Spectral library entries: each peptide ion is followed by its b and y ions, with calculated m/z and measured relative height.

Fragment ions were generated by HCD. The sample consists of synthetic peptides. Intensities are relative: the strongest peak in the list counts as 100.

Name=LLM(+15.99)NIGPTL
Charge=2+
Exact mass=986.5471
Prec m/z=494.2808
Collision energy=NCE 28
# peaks
m/z: 132.102 relInt: 100 ion: y1
m/z: 227.175 relInt: 16 ion: b2
m/z: 233.150 relInt: 22 ion: y2
m/z: 330.202 relInt: 21 ion: y3
m/z: 387.224 relInt: 27 ion: y4
m/z: 488.254 relInt: 33 ion: b4
m/z: 601.338 relInt: 36 ion: b5
m/z: 658.359 relInt: 24 ion: b6
m/z: 856.460 relInt: 11 ion: b8

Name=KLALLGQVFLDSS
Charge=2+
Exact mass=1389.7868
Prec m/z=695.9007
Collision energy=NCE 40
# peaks
m/z: 106.050 relInt: 32 ion: y1
m/z: 193.082 relInt: 95 ion: y2
m/z: 242.186 relInt: 11 ion: b2
m/z: 298.710 relInt: 3 ion: b6^2+
m/z: 308.109 relInt: 9 ion: y3
m/z: 313.223 relInt: 22 ion: b3
m/z: 362.739 relInt: 8 ion: b7^2+
m/z: 421.193 relInt: 3 ion: y4
m/z: 426.307 relInt: 47 ion: b4
m/z: 539.392 relInt: 49 ion: b5
m/z: 568.261 relInt: 4 ion: y5
m/z: 596.413 relInt: 18 ion: b6
m/z: 724.472 relInt: 98 ion: b7
m/z: 823.540 relInt: 100 ion: b8
m/z: 970.608 relInt: 37 ion: b9
m/z: 1083.693 relInt: 5 ion: b10
m/z: 1198.719 relInt: 4 ion: b11

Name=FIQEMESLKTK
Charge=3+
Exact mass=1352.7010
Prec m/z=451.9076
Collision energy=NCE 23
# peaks
m/z: 147.113 relInt: 1 ion: y1
m/z: 248.160 relInt: 3 ion: y2
m/z: 261.160 relInt: 21 ion: b2
m/z: 288.689 relInt: 2 ion: y5^2+
m/z: 353.211 relInt: 2 ion: y6^2+
m/z: 376.255 relInt: 2 ion: y3
m/z: 389.218 relInt: 4 ion: b3
m/z: 418.731 relInt: 5 ion: y7^2+
m/z: 483.252 relInt: 11 ion: y8^2+
m/z: 489.340 relInt: 2 ion: y4
m/z: 518.261 relInt: 3 ion: b4
m/z: 547.282 relInt: 100 ion: y9^2+
m/z: 576.372 relInt: 8 ion: y5
m/z: 603.824 relInt: 25 ion: y10^2+
m/z: 649.301 relInt: 1 ion: b5
m/z: 705.414 relInt: 4 ion: y6
m/z: 778.344 relInt: 1 ion: b6
m/z: 836.455 relInt: 6 ion: y7
m/z: 965.497 relInt: 3 ion: y8

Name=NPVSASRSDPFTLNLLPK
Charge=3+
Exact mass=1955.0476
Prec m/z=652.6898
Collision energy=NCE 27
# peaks
m/z: 147.113 relInt: 7 ion: y1
m/z: 212.103 relInt: 20 ion: b2
m/z: 244.166 relInt: 47 ion: y2
m/z: 311.171 relInt: 32 ion: b3
m/z: 349.234 relInt: 1 ion: y6^2+
m/z: 357.250 relInt: 5 ion: y3
m/z: 398.203 relInt: 6 ion: b4
m/z: 399.758 relInt: 3 ion: y7^2+
m/z: 457.720 relInt: 19 ion: b9^2+
m/z: 470.334 relInt: 2 ion: y4
m/z: 506.246 relInt: 3 ion: b10^2+
m/z: 521.818 relInt: 17 ion: y9^2+
m/z: 579.781 relInt: 2 ion: b11^2+
m/z: 584.377 relInt: 8 ion: y5
m/z: 630.304 relInt: 3 ion: b12^2+
m/z: 686.846 relInt: 6 ion: b13^2+
m/z: 697.461 relInt: 10 ion: y6
m/z: 700.898 relInt: 2 ion: y12^2+
m/z: 743.868 relInt: 5 ion: b14^2+
m/z: 744.414 relInt: 15 ion: y13^2+
m/z: 779.933 relInt: 26 ion: y14^2+
m/z: 798.508 relInt: 19 ion: y7
m/z: 800.410 relInt: 7 ion: b15^2+
m/z: 823.449 relInt: 100 ion: y15^2+
m/z: 856.952 relInt: 4 ion: b16^2+
m/z: 872.983 relInt: 32 ion: y16^2+
m/z: 914.433 relInt: 6 ion: b9
m/z: 921.510 relInt: 3 ion: y17^2+
m/z: 945.577 relInt: 4 ion: y8
m/z: 1042.630 relInt: 19 ion: y9

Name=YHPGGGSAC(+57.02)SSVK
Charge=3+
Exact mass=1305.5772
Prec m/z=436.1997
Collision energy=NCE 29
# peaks
m/z: 147.113 relInt: 18 ion: y1
m/z: 246.181 relInt: 6 ion: y2
m/z: 290.642 relInt: 27 ion: y5^2+
m/z: 301.130 relInt: 47 ion: b2
m/z: 326.160 relInt: 9 ion: y6^2+
m/z: 333.213 relInt: 12 ion: y3
m/z: 364.162 relInt: 12 ion: b8^2+
m/z: 398.182 relInt: 6 ion: b3
m/z: 398.187 relInt: 6 ion: y8^2+
m/z: 420.245 relInt: 55 ion: y4
m/z: 503.735 relInt: 9 ion: y11^2+
m/z: 512.225 relInt: 9 ion: b5
m/z: 569.247 relInt: 23 ion: b6
m/z: 580.276 relInt: 100 ion: y5
m/z: 651.313 relInt: 36 ion: y6
m/z: 656.279 relInt: 28 ion: b7
m/z: 727.316 relInt: 9 ion: b8

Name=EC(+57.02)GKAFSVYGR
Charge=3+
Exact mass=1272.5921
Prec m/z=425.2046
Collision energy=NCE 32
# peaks
m/z: 175.119 relInt: 20 ion: y1
m/z: 198.106 relInt: 3 ion: y3^2+
m/z: 232.140 relInt: 24 ion: y2
m/z: 247.640 relInt: 1 ion: y4^2+
m/z: 290.081 relInt: 1 ion: b2
m/z: 395.204 relInt: 100 ion: y3
m/z: 464.256 relInt: 1 ion: y8^2+
m/z: 492.767 relInt: 2 ion: y9^2+
m/z: 494.272 relInt: 24 ion: y4
m/z: 546.234 relInt: 1 ion: b5
m/z: 572.782 relInt: 4 ion: y10^2+
m/z: 581.304 relInt: 30 ion: y5
m/z: 728.373 relInt: 11 ion: y6
m/z: 780.334 relInt: 1 ion: b7
m/z: 799.410 relInt: 15 ion: y7

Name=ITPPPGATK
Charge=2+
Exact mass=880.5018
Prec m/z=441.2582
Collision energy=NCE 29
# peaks
m/z: 147.113 relInt: 2 ion: y1
m/z: 215.139 relInt: 16 ion: b2
m/z: 237.140 relInt: 2 ion: y5^2+
m/z: 248.160 relInt: 1 ion: y2
m/z: 285.666 relInt: 13 ion: y6^2+
m/z: 334.192 relInt: 100 ion: y7^2+
m/z: 376.219 relInt: 1 ion: y4
m/z: 384.716 relInt: 2 ion: y8^2+
m/z: 473.272 relInt: 13 ion: y5
m/z: 570.325 relInt: 29 ion: y6
m/z: 667.377 relInt: 54 ion: y7
m/z: 768.425 relInt: 2 ion: y8

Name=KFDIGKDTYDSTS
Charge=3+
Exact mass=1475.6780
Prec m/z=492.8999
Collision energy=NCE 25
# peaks
m/z: 106.050 relInt: 100 ion: y1
m/z: 207.098 relInt: 27 ion: y2
m/z: 276.171 relInt: 7 ion: b2
m/z: 391.198 relInt: 19 ion: b3
m/z: 402.716 relInt: 4 ion: b7^2+
m/z: 453.240 relInt: 5 ion: b8^2+
m/z: 504.282 relInt: 22 ion: b4
m/z: 534.772 relInt: 14 ion: b9^2+
m/z: 592.285 relInt: 52 ion: b10^2+
m/z: 635.801 relInt: 36 ion: b11^2+
m/z: 686.325 relInt: 39 ion: b12^2+

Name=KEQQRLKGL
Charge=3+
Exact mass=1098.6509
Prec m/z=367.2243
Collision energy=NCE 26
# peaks
m/z: 132.102 relInt: 17 ion: y1
m/z: 189.123 relInt: 19 ion: y2
m/z: 293.705 relInt: 2 ion: y5^2+
m/z: 317.218 relInt: 8 ion: y3
m/z: 335.685 relInt: 3 ion: b5^2+
m/z: 357.735 relInt: 2 ion: y6^2+
m/z: 392.227 relInt: 9 ion: b6^2+
m/z: 421.764 relInt: 18 ion: y7^2+
m/z: 430.302 relInt: 3 ion: y4
m/z: 456.275 relInt: 10 ion: b7^2+
m/z: 484.785 relInt: 12 ion: b8^2+
m/z: 486.285 relInt: 100 ion: y8^2+
m/z: 586.404 relInt: 5 ion: y5
m/z: 714.462 relInt: 12 ion: y6
m/z: 783.447 relInt: 16 ion: b6